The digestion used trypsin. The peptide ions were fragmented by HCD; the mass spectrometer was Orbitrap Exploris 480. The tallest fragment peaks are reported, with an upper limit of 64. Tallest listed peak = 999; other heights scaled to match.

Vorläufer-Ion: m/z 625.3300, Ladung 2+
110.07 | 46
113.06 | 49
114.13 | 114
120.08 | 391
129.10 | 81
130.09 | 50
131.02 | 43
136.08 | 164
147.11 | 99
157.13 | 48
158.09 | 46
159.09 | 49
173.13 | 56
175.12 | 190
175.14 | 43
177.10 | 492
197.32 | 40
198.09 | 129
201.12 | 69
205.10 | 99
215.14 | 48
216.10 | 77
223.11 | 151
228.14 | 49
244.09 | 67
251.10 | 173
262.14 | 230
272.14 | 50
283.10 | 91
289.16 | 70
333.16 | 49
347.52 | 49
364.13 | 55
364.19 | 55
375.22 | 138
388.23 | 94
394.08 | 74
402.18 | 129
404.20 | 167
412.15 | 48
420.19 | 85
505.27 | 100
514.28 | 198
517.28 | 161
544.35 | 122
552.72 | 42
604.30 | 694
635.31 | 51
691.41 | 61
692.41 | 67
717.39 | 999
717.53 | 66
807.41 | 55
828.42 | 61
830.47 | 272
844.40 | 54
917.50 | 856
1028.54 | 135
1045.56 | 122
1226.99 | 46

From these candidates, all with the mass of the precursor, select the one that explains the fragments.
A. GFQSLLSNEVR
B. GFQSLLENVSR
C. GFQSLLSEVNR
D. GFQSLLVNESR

Answer: C
The b and y ions that match come to 10 for A, 9 for B, 12 for C and 9 for D.

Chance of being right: 99%
Labelled peaks: 175.12 (y(1)) | 289.16 (y(2)) | 388.23 (y(3)) | 517.28 (y(4)) | 604.30 (y(5)) | 717.39 (y(6)) | 830.47 (y(7)) | 917.50 (y(8)) | 1045.56 (y(9)) | 205.10 (b(2)) | 333.16 (b(3)) | 420.19 (b(4)) | 158.09 (y(1)-NH3) | 272.14 (y(2)-NH3) | 1028.54 (y(9)-NH3) | 514.28 (y(9)-H2O^2+) | 402.18 (b(4)-H2O) | 177.10 (a(2)) | 173.13 (internal SL-CO) | 198.09 (internal QS-H2O) | 201.12 (internal SL) | 216.10 (internal QS) | 120.08 (imm F)